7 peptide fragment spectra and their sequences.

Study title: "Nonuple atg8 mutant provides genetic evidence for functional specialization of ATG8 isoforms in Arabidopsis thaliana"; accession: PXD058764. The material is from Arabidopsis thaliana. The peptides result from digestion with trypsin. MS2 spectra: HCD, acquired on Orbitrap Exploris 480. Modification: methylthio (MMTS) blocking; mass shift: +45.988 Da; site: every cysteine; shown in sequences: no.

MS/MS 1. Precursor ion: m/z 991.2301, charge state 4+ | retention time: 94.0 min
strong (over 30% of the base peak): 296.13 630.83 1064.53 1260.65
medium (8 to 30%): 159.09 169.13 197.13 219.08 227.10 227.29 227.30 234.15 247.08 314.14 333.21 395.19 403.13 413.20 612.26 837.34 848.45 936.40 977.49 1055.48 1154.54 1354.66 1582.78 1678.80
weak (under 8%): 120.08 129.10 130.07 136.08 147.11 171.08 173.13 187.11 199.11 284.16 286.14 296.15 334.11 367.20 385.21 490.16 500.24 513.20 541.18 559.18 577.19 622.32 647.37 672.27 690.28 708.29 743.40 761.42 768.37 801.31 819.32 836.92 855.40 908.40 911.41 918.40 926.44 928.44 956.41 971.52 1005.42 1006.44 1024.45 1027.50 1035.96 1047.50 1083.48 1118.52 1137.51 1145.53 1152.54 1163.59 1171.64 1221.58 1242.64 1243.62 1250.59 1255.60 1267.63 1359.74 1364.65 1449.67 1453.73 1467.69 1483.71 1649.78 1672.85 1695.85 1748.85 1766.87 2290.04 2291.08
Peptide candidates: {"DMSSSSIEVSIVEASRPGNDEVPESVPVSESNTNVVSK": "very high, 99%"}
Formula: C163H269N45O67S; Intensity explained: 65%
Annotated peaks:
129.10	y1-H2O+
147.11	y1+
169.13	internal VP-CO
187.11	internal VS
197.13	internal VP
199.11	internal PE-CO
219.08	a2+
227.10	internal PE
234.15	y2+
247.08	b2+
284.16	internal SVP
296.13	internal PES-H2O
314.14	internal PES
333.21	y3+
334.11	b3+
403.13	b4-H2O+
413.20	internal VPES
490.16	b5-H2O+
500.24	internal PVSES
513.20	internal PGNDE
577.19	b6-H2O+
612.26	internal PGNDEV
630.83	y12++
647.37	y6+
690.28	b7-H2O+
708.29	b7+
743.40	y7-H2O+
761.42	y7+
819.32	b8-H2O+
836.92	y16++
837.34	b8+
848.45	y8+
918.40	b9-H2O+
936.40	b9+
977.49	y9+
1005.42	b10-H2O+
1047.50	y10-NH3+
1064.53	y10+
1118.52	b11-H2O+
1145.53	b22++
1163.59	y11+
1242.64	y12-H2O+
1243.62	y12-NH3+
1255.60	y24-NH3++
1260.65	y12+
1672.85	y16+
1678.80	b16+
2290.04	b22+

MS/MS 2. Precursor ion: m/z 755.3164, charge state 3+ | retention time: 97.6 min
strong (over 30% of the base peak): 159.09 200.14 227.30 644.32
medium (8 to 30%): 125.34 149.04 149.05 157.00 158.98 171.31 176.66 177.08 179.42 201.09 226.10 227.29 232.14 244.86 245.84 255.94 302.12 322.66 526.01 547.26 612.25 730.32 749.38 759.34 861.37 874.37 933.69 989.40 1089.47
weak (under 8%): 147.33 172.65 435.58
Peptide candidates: {"NIYSHDMLDWDDDPWEGR": "very high, 99%"}
Formula: C99H134N26O34S; Intensity explained: 57%
Annotated peaks:
159.09	immonium W
200.14	a2+
232.14	y2+
302.12	internal DW
322.66	y5++
547.26	y4+
644.32	y5+
730.32	b6+
759.34	y6+
861.37	b7+
874.37	y7+
989.40	y8+
1089.47	b9+

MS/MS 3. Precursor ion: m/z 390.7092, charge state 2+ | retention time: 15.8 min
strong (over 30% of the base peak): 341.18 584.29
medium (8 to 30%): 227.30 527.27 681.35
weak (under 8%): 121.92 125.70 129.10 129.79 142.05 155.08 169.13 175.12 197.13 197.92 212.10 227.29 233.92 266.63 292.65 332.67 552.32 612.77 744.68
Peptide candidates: {"VPGGGTHR": "very high, 99%"}
Formula: C32H53N13O10; Intensity explained: 82%
Annotated peaks:
155.08	internal PG
169.13	a2+
175.12	y1+
197.13	b2+
212.10	internal PGG
292.65	y6++
341.18	y7++
527.27	y5+
584.29	y6+
681.35	y7+

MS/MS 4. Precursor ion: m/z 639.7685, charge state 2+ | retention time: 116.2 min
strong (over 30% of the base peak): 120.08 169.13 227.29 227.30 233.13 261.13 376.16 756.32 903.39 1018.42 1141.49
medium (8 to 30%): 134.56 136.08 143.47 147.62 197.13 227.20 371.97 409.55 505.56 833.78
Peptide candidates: {"M[Oxidation]LDFDFLCGR": "high, 90%"}
Formula: C55H83N13O16S3; Intensity explained: 48%
Annotated peaks:
120.08	immonium F
197.13	b2-CH4SO+
233.13	a2+
261.13	b2+
376.16	b3+
756.32	y6+
903.39	y7+
1018.42	y8+

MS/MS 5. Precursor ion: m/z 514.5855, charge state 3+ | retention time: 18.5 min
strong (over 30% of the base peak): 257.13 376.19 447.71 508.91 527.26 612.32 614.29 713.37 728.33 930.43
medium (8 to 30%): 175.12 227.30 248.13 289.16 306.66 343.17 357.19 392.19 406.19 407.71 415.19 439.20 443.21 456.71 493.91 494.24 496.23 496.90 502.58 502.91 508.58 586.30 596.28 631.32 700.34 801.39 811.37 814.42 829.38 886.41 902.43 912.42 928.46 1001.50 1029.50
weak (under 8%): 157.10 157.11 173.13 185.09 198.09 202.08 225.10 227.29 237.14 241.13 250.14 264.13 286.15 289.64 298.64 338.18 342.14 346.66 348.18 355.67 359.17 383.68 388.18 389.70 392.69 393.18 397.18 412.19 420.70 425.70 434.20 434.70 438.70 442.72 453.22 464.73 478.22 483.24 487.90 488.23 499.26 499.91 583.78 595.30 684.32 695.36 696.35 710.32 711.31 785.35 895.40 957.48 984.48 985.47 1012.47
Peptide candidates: {"REGPSSNTTVHSNR": "very high, 99%"}
Formula: C60H100N24O24; Intensity explained: 78%
Annotated peaks:
157.10	internal PS-CO
157.11	y1-H2O+
175.12	y1+
185.09	internal PS
202.08	internal SN
225.10	internal HS
237.14	internal VH
248.13	y4-H2O++
257.13	y4++
264.13	b5++
286.15	b2+
289.16	y2+
298.64	b6-H2O++
306.66	y5++
338.18	internal TVH
343.17	b3+
348.18	y6-H2O++
355.67	b7-H2O++
357.19	y6++
359.17	y3-NH3+
376.19	y3+
406.19	b8-H2O++
407.71	y7++
415.19	b8++
456.71	b9-H2O++
464.73	y8++
496.23	y4-NH3+
499.26	a5+
508.58	p-H2O+++
508.91	p-NH3+++
527.26	b5+
583.78	b11++
586.30	a6+
595.30	y5-NH3+
596.28	b6-H2O+
612.32	y5+
614.29	b6+
684.32	b13++
695.36	y6-H2O+
696.35	y6-NH3+
700.34	a7+
710.32	b7-H2O+
711.31	b7-NH3+
713.37	y6+
728.33	b7+
801.39	a8+
811.37	b8-H2O+
814.42	y7+
829.38	b8+
902.43	a9+
912.42	b9-H2O+
928.46	y8+
930.43	b9+
1001.50	a10+
1012.47	b10-NH3+
1029.50	b10+

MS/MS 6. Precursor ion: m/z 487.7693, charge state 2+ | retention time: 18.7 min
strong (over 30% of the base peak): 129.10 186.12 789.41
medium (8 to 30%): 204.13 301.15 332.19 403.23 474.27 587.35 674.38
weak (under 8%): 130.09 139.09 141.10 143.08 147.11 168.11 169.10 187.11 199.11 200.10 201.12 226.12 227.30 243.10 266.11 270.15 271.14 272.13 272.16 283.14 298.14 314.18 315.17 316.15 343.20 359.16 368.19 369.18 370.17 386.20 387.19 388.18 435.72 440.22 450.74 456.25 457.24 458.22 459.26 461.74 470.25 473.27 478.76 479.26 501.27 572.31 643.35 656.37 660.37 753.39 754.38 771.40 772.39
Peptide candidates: {"GKDSLAAQGK": "high, 90%"}
Formula: C40H71N13O15; Intensity explained: 90%
Annotated peaks:
129.10	y1-H2O+
130.09	y1-NH3+
143.08	internal AA
147.11	y1+
168.11	b2-H2O+
169.10	b2-NH3+
186.12	b2+
187.11	y2-NH3+
200.10	internal AQ
201.12	internal SL
204.13	y2+
271.14	internal AAQ
272.16	internal SLA
283.14	b3-H2O+
298.14	internal DSL-H2O
301.15	b3+
314.18	y3-H2O+
315.17	y3-NH3+
316.15	internal DSL
332.19	y3+
343.20	internal SLAA
370.17	b4-H2O+
386.20	b8++
387.19	internal DSLA
388.18	b4+
403.23	y4+
450.74	y9-NH3++
457.24	y5-NH3+
459.26	y9++
473.27	a5+
474.27	y5+
478.76	p-H2O++
479.26	p-NH3++
501.27	b5+
572.31	b6+
587.35	y6+
656.37	y7-H2O+
674.38	y7+
753.39	b8-H2O+
754.38	b8-NH3+
771.40	b8+
772.39	y8-NH3+
789.41	y8+

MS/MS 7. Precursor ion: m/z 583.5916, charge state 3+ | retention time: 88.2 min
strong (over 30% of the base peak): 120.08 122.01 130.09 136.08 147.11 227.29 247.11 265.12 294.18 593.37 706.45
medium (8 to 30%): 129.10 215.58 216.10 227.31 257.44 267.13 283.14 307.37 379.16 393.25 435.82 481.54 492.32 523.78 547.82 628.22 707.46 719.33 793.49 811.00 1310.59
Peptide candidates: {"EYCDGNNNSLTVVFK": "very high, 99%"}
Formula: C74H113N19O26S2; Intensity explained: 53%
Annotated peaks:
120.08	immonium F
129.10	y1-H2O+
130.09	y1-NH3+
136.08	immonium Y
147.11	y1+
265.12	a2+
294.18	y2+
393.25	y3+
492.32	y4+
593.37	y5+
706.45	y6+
793.49	y7+